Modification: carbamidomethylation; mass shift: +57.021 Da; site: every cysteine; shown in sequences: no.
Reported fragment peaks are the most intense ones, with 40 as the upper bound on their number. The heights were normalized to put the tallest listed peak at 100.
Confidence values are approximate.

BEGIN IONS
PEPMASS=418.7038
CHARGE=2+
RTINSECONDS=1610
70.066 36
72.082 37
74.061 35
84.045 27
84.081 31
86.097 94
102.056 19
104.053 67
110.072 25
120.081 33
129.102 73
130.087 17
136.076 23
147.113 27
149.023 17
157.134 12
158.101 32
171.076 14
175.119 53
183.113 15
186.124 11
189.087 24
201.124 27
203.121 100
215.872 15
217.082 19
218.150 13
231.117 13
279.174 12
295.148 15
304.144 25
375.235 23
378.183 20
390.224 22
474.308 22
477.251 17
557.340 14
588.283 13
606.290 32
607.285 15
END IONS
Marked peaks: y1 +K (147.113); y2 +A (218.150); y3 +C (378.183); y4 +V (477.251); y5 +E (606.290); b2 +MV (231.117); y1-H2O (129.102); y1-NH3 (130.087); y2-NH3 (201.124); y5-H2O (588.283); a2 (203.121); imm V (72.082); imm E-H2O (84.045); imm K-NH3 (84.081); imm E (102.056); imm M (104.053)
Peptide matches:
* MVEVCAK [0.99]
Theoretical neutral mass: 835.3932 Da
Matched intensity: 47%
Backbone bonds with an ion: 5 of 6
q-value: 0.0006
Protein match: ribose-5-phosphate isomerase (RPI, D8LDV8)
Protein's organism: Ectocarpus siliculosus
Order not fixed by the main ion series: M1-V2

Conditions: The material is from Ectocarpus siliculosus. The sample: strain: Ec32; material: histones from isolated nuclei; extract: acid-extracted histones, SDS-PAGE gel band, protease digest. Digestion protease: trypsin. Peptides were fragmented with HCD and the spectra were recorded on Q Exactive HF-X.